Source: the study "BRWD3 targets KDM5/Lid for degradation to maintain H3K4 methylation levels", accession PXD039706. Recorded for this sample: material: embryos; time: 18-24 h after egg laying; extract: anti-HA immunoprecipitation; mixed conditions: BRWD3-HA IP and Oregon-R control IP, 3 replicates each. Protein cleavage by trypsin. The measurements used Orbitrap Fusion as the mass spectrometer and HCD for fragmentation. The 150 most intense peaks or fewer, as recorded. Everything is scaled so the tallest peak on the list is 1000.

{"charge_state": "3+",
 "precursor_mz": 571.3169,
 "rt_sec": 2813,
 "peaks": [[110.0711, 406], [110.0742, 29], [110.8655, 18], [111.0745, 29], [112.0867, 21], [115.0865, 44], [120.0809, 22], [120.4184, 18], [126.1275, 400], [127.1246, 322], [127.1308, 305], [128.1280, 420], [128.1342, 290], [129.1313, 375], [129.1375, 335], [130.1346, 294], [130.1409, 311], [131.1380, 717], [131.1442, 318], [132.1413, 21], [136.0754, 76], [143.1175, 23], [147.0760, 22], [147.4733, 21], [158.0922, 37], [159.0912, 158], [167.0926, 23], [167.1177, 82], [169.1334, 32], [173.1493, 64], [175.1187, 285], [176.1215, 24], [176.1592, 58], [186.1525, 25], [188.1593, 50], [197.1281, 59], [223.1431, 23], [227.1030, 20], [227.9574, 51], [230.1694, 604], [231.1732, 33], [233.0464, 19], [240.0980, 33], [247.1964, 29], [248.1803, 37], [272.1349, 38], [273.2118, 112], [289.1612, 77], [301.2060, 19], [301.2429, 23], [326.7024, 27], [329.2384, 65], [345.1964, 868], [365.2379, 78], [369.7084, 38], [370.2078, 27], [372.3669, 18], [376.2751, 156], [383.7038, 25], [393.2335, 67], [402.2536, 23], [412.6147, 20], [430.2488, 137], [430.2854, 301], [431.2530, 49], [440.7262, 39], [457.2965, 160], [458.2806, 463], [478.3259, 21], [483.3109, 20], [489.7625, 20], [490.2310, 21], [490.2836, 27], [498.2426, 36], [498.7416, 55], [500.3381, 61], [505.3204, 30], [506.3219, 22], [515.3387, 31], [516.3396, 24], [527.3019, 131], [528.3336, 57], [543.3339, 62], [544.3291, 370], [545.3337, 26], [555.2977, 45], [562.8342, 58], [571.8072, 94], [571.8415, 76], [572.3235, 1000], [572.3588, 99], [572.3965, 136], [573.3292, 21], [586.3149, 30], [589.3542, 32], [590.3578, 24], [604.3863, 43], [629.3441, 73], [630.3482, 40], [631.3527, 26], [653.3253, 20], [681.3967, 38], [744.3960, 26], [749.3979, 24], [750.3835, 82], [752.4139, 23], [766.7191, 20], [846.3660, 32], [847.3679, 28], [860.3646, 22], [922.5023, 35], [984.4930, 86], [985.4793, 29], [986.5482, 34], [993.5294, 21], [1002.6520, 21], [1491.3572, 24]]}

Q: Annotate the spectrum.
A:
- y(1) +K(tmt), 376.2751
- y(2) +E, 505.3204
- y(3) +V, 604.3863
- b(1) +(tmt)-D, 345.1964
- b(2) +I, 458.2806
- b(4) +NG, 629.3441
- b(5)^2 +H, 383.7038
- b(6)^2 +N, 440.7262
- b(7)^2 +D, 498.2426
- b(3)-NH3, 555.2977
- a(2), 430.2854
- a(3), 544.3291
- imm. H, 110.0711
- whole tag, 230.1694
- reporter, 126.1275
- reporter, 127.1246
- reporter, 127.1308
- reporter, 128.1280
- reporter, 128.1342
- reporter, 129.1313
- reporter, 129.1375
- reporter, 130.1346
- reporter, 130.1409
- reporter, 131.1380
- reporter, 131.1442
- imm. H iso1, 111.0745
- reporter iso1, 132.1413
- whole tag iso1, 231.1732
- a(3) iso1, 545.3337
- b(4) iso1, 630.3482
- b(4) iso2, 631.3527

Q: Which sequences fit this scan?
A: (tmt)-DINGHNDIVEK(tmt)
How sure: secure

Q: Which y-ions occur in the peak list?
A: y1, y2 and y3.

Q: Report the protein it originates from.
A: Muscle-specific protein 300 kDa (Msp300, M9MRD1), residues 5948 to 5958.

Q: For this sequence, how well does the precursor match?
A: The theoretical m/z is 571.3175, which gives an error of -1.0 ppm.

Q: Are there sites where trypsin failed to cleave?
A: No, none.